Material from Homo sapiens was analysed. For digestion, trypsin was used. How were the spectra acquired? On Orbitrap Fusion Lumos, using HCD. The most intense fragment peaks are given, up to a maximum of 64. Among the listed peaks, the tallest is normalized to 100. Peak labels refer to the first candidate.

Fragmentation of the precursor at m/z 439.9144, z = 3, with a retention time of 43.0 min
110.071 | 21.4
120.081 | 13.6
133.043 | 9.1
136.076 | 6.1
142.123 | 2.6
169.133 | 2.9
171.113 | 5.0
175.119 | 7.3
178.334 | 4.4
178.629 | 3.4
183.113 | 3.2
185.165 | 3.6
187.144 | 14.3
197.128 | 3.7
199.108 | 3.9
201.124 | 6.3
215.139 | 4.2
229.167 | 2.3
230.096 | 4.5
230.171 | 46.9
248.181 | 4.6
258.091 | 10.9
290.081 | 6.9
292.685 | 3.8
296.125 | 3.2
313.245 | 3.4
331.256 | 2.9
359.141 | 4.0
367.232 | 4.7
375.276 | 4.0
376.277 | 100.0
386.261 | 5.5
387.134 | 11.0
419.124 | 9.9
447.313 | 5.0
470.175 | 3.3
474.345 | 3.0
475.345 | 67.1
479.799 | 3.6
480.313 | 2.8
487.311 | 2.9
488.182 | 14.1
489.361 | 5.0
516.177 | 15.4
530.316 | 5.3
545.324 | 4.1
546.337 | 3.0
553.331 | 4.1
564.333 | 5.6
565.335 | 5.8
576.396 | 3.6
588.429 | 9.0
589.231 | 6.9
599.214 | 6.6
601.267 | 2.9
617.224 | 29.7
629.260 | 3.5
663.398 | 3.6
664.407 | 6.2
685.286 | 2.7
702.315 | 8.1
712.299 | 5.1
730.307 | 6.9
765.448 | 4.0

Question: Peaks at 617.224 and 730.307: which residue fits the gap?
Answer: Gap 113.083: leucine or isoleucine (L/I), residue mass 113.084.

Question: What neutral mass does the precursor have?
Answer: Neutral mass = 3 × (m/z − 1.00728) = 1316.721 Da.

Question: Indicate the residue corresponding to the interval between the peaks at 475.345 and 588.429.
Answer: Gap 113.084: leucine or isoleucine (L/I), residue mass 113.084.

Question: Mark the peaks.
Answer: 376.28 y1 | 475.35 y2 | 230.17 whole tag | 617.22 b5 | 516.18 internal PC[Carbamidomethyl]EE | 488.18 b4 | 387.13 internal PC[Carbamidomethyl]E | 258.09 internal PC[Carbamidomethyl] | 419.12 internal C[Carbamidomethyl]EE | 133.04 immonium C(cam) | 588.43 y3 | 702.32 a6 | 589.23 a5 | 290.08 internal C[Carbamidomethyl]E | 730.31 b6 | 599.21 b5-18 | 712.30 b6-18 | 171.11 a2 | 230.10 internal PC[Carbamidomethyl]-28 | 359.14 b3 | 199.11 b2 | 629.26 internal PC[Carbamidomethyl]EEI | 470.18 b4-18

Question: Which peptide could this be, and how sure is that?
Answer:
  TPC[Carbamidomethyl]EEILVK[TMT6plex]: 99%

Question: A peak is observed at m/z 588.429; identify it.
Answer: Ion: y3. m/z: 588.429. Corresponds to the last 3 residues (LVK), charge 1+.